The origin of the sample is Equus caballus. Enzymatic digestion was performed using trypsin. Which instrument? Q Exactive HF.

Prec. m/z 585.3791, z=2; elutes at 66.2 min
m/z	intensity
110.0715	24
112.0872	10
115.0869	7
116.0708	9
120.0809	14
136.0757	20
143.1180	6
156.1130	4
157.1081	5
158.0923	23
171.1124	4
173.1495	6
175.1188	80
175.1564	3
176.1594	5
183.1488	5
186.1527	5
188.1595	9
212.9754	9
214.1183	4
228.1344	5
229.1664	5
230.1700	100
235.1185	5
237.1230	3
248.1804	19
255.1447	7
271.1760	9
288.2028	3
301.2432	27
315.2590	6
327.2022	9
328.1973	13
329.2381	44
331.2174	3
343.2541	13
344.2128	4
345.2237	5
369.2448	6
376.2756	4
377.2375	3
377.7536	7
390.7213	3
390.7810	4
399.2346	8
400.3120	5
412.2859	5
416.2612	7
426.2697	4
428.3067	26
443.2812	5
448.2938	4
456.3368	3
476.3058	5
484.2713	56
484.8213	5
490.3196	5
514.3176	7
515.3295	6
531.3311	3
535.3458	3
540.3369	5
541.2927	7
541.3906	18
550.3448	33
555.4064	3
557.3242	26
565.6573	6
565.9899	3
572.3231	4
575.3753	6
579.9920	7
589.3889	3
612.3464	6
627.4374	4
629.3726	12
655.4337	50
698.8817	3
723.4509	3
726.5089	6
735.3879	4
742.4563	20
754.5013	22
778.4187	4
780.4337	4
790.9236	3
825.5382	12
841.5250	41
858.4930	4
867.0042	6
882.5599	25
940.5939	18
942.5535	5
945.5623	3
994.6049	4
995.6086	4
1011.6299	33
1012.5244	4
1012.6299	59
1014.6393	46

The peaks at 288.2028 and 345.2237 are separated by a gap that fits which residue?
A residue mass of 57.0215, that of glycine (G), matches the observed gap of 57.0209.

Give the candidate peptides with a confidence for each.
1) (tmt)-VVLNVAGLR (confidence 99%)

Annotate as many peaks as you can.
175.1188 (y1) | 288.2028 (y2) | 345.2237 (y3) | 416.2612 (y4) | 515.3295 (y5) | 629.3726 (y6) | 742.4563 (y7) | 841.5250 (y8) | 329.2381 (b1) | 428.3067 (b2) | 541.3906 (b3) | 655.4337 (b4) | 754.5013 (b5) | 825.5382 (b6) | 882.5599 (b7) | 157.1081 (y1-H2O) | 158.0923 (y1-NH3) | 271.1760 (y2-NH3) | 328.1973 (y3-NH3) | 399.2346 (y4-NH3) | 612.3464 (y6-NH3) | 301.2432 (a1) | 400.3120 (a2) | 627.4374 (a4) | 726.5089 (a5) | 228.1344 (internal-VAG) | 327.2022 (internal-VLN) | 426.2697 (internal-VLNV) | 112.0872 (imm. R-NH3) | 230.1700 (whole tag)

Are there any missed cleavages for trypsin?
Missed cleavages: none.